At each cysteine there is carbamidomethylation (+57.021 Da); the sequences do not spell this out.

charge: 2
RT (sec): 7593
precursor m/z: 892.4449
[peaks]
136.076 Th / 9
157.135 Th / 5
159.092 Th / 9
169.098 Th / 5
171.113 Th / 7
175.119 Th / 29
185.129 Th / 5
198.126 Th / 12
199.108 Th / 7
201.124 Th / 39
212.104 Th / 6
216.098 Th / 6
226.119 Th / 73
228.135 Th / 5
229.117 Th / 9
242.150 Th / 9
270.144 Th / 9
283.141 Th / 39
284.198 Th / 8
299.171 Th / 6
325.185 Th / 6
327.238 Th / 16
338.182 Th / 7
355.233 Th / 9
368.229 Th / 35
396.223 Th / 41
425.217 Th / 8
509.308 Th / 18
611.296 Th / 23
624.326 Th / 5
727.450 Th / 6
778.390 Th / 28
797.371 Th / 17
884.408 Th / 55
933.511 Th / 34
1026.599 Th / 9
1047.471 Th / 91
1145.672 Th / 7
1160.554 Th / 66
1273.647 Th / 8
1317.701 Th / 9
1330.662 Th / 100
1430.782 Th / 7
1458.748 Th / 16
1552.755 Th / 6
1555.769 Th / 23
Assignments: y1 at 175.119, y2 at 338.182, y3 at 425.217, y4 at 611.296, y5 at 797.371, y6 at 884.408, y7 at 1047.471, y8 at 1160.554, y9 at 1273.647, y10 at 1330.662, y12 at 1555.769, y12^2 at 778.390, b2 at 229.117, a2 at 201.124, internal GL at 171.113, internal PQ-28 at 198.126, internal PQ at 226.119, internal PQG at 283.141, internal GLL at 284.198, internal QGL at 299.171, internal IPQG at 396.223, internal PQGLL at 509.308, immonium Y at 136.076, immonium W at 159.092
Sequence: DIPQGLLYSWWSYR (confidence 0.99)
Error: +1.3 ppm; Intensity explained: 77%; Cleavages seen: 11 of 13; Protein match: Exodeoxyribonuclease III Xth (Pden_2372, A1B4L8); Species: Paracoccus denitrificans; Residues the ladder does not order: D1-I2, P3-Q4
Likely interfering peptide: IAGLIGDLVPAEAAFSLK/2 at m/z 893.01, with b2 at 185.129, b3 at 242.150, b4 at 355.233, y9 at 933.511, y13 at 1317.701

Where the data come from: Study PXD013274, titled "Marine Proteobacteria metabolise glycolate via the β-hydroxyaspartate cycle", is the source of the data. The sample comes from Paracoccus denitrificans PD1222. Experimental condition: strain: PD1222; material: cells; time: mid-exponential phase; extract: SDS lysate, tryptic peptides (SP3). The protease used was trypsin. MS used: Q Exactive.